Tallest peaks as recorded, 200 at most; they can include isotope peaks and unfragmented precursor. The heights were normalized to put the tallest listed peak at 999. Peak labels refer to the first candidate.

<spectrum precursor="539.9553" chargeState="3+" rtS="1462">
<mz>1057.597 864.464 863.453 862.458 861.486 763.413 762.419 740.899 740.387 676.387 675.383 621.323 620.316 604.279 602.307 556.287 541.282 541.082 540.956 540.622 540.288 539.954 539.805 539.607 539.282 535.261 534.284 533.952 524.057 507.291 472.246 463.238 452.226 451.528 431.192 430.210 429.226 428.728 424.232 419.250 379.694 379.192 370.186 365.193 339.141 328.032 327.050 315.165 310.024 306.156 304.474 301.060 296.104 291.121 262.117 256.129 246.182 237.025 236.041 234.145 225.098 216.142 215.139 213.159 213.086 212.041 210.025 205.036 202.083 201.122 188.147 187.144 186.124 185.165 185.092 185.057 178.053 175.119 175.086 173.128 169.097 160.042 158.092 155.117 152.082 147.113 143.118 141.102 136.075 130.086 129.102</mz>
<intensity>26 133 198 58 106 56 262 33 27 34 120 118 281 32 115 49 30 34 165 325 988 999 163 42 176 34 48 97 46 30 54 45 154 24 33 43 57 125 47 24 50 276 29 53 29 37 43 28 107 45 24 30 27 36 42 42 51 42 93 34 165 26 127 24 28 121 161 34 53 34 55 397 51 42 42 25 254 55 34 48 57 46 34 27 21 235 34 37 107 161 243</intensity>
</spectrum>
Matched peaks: 539.95 = parent³⁺, 540.29 = parent³⁺ 13C, 540.62 = parent³⁺ 13C2, 620.32 = b6, 379.19 = b7²⁺, 762.42 = y7, 129.10 = y1-H2O, 147.11 = y1, 540.96 = parent³⁺ 13C3, 225.10 = b2, 130.09 = y1-NH3, 452.23 = b4, 428.73 = b8²⁺, 675.38 = y6, 621.32 = b6 13C, 602.31 = b6-H2O, 861.49 = y8, 533.95 = parent-H2O³⁺, 429.23 = b8²⁺ 13C, 169.10 = PA internal, 472.25 = b9²⁺, 202.08 = SN internal, 246.18 = y2, 379.69 = b7²⁺ 13C, 556.29 = b11²⁺, 534.28 = parent-H2O³⁺ 13C, 424.23 = a4, 463.24 = b9-H2O²⁺, 306.16 = PAH internal, 430.21 = PAFN internal, 256.13 = SPA internal, 185.09 = SP internal, 262.12 = FN internal, 141.10 = PA-CO internal, 676.39 = y6 13C, 740.90 = y14²⁺, 507.29 = y4, 339.14 = b3, 370.19 = b7-H2O²⁺, 315.17 = SNI internal
Best hit: HSNIPAHVSPAFNVK, 0.99
PTMs: none
Share of listed intensity explained: 63%
Taxon: Dictyostelium discoideum
Measured neutral mass: 1616.844 Da
Residues the ladder does not order: P5-A6, P10-A11, F12-N13

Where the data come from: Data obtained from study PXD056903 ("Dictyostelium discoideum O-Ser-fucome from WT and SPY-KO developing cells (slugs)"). This one is from Dictyostelium discoideum. O-fucosylated proteins of Dictyostelium discoideum slugs were captured by immunoprecipitation with anti-O-Ser-fucose antibodies. Wild-type AX3 was compared with a spy knockout lacking the O-fucosyltransferase, using three biological replicates with three technical replicates each. Anti-FOS antibody bead immunoprecipitation from CHAPS lysate, elution with methylfucoside in urea, reduction, alkylation, LysC/trypsin digestion, C18 cleanup; nanoLC 75 min gradient, Q Exactive Plus, stepped HCD, top 20. Experimental condition: strain: AX3; genotype: wild type; treatment: immunoprecipitation with anti-O-Ser-fucose antibody; extract: anti-FOS immunoprecipitate. Protease for the digest: trypsin. Tandem mass spectra were obtained on Q Exactive Plus by means of HCD fragmentation.